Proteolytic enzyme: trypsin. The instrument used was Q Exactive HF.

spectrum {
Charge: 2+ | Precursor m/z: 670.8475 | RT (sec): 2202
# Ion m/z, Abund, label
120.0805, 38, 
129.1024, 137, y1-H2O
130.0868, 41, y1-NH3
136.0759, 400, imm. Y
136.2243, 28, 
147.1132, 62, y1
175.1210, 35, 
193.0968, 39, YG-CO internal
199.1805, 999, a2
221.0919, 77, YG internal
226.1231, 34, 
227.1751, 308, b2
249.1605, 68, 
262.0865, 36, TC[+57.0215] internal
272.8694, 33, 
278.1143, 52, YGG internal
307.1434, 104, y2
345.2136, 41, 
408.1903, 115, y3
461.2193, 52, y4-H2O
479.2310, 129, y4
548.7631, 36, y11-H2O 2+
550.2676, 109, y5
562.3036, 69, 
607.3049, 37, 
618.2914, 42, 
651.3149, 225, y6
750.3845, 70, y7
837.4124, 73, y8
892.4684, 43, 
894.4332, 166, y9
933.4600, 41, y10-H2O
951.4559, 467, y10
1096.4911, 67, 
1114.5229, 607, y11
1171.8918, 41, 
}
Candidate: IIYGGSVTAATC[+57.0215]K
Confidence in the match: firm
Also possible: n/a
PTMs: carbamidomethylation on C12
Precursor error: -0.1 ppm
Explained intensity: 88%
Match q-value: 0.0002
Order taken from the database: none